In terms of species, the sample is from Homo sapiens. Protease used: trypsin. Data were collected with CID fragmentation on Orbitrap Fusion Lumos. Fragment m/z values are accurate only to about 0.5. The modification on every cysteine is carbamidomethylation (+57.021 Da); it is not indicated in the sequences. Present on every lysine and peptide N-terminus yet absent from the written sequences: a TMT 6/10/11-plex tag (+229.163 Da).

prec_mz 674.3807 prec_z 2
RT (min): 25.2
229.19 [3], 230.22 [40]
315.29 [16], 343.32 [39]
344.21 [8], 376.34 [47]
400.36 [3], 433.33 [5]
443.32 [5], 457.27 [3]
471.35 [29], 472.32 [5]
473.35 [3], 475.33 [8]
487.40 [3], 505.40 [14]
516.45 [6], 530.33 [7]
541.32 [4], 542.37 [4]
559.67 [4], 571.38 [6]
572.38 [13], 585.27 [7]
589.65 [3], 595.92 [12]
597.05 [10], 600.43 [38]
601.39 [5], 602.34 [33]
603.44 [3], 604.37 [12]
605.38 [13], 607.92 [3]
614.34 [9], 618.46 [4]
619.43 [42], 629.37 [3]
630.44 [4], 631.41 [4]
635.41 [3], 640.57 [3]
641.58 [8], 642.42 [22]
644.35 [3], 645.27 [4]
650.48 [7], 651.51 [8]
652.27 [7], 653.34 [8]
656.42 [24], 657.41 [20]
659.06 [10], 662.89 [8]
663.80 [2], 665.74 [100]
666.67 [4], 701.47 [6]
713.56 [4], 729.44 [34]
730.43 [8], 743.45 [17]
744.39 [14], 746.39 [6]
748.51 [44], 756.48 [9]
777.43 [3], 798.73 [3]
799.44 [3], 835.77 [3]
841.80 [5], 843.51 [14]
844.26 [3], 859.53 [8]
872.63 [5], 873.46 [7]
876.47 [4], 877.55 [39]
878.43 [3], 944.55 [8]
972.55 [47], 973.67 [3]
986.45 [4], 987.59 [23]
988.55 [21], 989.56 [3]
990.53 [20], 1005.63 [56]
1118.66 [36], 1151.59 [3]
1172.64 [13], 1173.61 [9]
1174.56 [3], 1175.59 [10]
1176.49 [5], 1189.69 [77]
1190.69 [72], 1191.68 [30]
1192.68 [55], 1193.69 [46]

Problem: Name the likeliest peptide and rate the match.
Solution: LQEENEK
Certainty: firm, 99%

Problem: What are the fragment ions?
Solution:
- 376.34: y1
- 505.40: y2
- 619.43: y3
- 748.51: y4
- 877.55: y5
- 1005.63: y6
- 343.32: b1
- 471.35: b2
- 600.43: b3
- 729.44: b4
- 843.51: b5
- 972.55: b6
- 487.40: y2-H2O
- 859.53: y5-H2O
- 987.59: y6-H2O
- 315.29: a1
- 443.32: a2
- 572.38: a3
- 701.47: a4
- 944.55: a6
- 665.74: precursor-H2O++
- 472.32: b2 iso1
- 878.43: y5 iso1
- 973.67: b6 iso1